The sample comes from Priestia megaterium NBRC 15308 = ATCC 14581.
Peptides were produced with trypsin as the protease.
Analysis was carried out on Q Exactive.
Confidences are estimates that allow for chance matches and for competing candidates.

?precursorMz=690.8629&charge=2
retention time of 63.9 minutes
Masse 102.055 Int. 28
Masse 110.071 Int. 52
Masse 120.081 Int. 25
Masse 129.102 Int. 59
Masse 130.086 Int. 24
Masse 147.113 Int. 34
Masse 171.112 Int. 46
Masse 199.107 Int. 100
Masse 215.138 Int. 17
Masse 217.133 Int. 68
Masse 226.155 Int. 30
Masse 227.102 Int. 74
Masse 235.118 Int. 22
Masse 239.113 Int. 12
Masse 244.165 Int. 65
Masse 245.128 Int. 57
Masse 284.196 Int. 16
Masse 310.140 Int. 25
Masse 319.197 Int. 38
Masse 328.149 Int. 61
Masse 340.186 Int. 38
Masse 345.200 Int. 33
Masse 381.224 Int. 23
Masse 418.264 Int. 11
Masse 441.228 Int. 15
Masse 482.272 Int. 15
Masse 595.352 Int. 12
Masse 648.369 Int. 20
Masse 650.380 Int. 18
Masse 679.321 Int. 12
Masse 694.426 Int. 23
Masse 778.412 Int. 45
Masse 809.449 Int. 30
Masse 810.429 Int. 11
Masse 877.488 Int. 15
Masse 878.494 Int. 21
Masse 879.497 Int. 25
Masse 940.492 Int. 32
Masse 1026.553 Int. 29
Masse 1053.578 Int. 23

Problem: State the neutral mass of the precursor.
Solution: Neutral mass = 2 × (m/z − 1.00728) = 1379.711 Da.

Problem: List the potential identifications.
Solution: TPELMDVLTHPK
Conf.: 99%

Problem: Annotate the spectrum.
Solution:
| m/z | ion |
|---|---|
| 199.107 | b(2) |
| 227.102 | internal PE |
| 244.165 | y(2) |
| 328.149 | b(3) |
| 129.102 | y(1)-H2O |
| 110.071 | Imm-H |
| 171.112 | a(2) |
| 340.186 | internal PEL |
| 147.113 | y(1) |
| 940.492 | y(8) |
| 809.449 | y(7) |
| 226.155 | y(2)-H2O |
| 102.055 | Imm-E |
| 310.140 | b(3)-H2O |
| 130.086 | y(1)-NH3 |
| 694.426 | y(6) |
| 381.224 | y(3) |
| 1053.578 | y(9) |
| 235.118 | internal HP |
| 215.138 | internal LT |
| 482.272 | y(4) |
| 239.113 | internal TH |
| 595.352 | y(5) |